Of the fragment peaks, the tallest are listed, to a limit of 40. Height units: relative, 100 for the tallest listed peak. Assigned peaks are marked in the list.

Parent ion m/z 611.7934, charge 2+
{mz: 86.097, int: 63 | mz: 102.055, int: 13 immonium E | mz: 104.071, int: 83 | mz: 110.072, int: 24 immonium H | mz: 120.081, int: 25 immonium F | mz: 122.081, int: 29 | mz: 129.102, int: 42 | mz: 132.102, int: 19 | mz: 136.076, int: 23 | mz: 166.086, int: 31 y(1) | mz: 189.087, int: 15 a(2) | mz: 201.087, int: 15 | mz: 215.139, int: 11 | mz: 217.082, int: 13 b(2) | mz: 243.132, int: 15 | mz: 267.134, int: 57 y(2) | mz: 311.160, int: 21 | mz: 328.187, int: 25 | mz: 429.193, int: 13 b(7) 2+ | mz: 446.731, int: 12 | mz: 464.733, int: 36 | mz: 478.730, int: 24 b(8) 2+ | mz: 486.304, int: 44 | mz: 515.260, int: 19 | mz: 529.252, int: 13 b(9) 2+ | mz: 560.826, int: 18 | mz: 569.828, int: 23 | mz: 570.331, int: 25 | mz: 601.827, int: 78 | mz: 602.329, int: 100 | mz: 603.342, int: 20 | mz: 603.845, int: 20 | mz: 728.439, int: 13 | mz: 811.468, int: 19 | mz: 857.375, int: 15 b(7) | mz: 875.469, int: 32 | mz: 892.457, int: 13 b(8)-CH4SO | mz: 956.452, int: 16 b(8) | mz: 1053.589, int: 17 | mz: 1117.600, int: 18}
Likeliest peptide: SEHKVM[Oxidation]EVTF 0.90
PTMs: oxidation on M6
Chemical formula: C53H83N13O18S
Calculated mass: 1221.5700 Da
Share of listed intensity explained: 24%
Cleavages seen: 4 of 9
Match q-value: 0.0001
Observed mass: 1221.572 Da
Order not shown by the fragments: S1-E2, H3-E7

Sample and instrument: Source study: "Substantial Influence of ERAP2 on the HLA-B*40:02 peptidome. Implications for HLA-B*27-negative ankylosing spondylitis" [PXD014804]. Origin (species): Homo sapiens. Sample details: strain: HMy2.C1R transfected with HLA-B*40:02; material: B lymphoblastoid cells; extract: HLA class I-bound peptides (W6/32 immunoaffinity, acid elution). There was no protease digestion in this experiment. The fragmentation method was HCD, and the measurements were made on Q Exactive.